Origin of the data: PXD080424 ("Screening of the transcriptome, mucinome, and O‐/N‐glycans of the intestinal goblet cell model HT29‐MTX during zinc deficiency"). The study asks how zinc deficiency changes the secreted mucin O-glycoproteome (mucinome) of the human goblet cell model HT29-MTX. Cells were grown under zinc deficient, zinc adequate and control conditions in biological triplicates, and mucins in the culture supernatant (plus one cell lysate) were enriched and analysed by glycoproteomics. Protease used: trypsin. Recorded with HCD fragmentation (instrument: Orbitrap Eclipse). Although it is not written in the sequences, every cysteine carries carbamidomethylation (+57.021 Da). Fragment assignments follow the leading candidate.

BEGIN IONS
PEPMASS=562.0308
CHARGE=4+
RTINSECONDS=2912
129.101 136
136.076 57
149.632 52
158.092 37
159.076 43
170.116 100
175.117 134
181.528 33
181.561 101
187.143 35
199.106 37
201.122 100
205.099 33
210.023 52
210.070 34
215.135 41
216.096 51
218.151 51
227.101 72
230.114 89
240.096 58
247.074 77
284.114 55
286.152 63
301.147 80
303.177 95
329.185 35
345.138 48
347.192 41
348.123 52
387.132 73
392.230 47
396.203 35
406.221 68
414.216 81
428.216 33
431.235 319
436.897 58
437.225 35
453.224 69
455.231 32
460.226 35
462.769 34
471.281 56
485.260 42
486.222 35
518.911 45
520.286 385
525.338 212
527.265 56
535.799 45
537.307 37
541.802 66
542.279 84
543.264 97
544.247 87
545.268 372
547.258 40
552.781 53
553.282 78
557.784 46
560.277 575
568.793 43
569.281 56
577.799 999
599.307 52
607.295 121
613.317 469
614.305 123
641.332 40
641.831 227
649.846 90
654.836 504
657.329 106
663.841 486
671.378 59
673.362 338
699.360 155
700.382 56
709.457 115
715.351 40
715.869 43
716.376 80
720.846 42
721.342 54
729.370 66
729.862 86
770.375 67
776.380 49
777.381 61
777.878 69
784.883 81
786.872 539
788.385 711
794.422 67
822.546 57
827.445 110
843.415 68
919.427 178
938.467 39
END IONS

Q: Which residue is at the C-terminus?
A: The residue is arginine (R).

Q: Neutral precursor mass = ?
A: From (m/z − 1.00728) × 4 we get 2244.094 Da.

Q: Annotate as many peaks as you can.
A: 175.117 y1; 303.177 y2; 431.235 y3; 560.277 y4; 673.362 y5; 788.385 y6; 919.427 y7; 462.769 b7(2+); 520.286 b8(2+); 347.192 b8(3+); 577.799 b9(2+); 613.317 b10(2+); 663.841 b11(2+); 786.872 b13(2+); 843.415 b14(2+); 158.092 y1-17; 286.152 y2-17; 770.375 y6-18; 794.422 b6-17; 568.793 b9-18(2+); 569.281 b9-17(2+); 654.836 b11-18(2+); 720.846 b12-17(2+); 247.074 int(MD); 348.123 int(TMD); 486.222 int(QELD); 721.342 b12-17(2+) 13C

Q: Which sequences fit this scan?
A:
1. RRLQQELDDATMDLEQQR, 99%

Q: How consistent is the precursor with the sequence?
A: Calculation gives m/z 562.0302, hence an error of +1.1 ppm.

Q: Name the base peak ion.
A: m/z 577.799 is b9(2+): the first 9 residues (RRLQQELDD), charge 2+.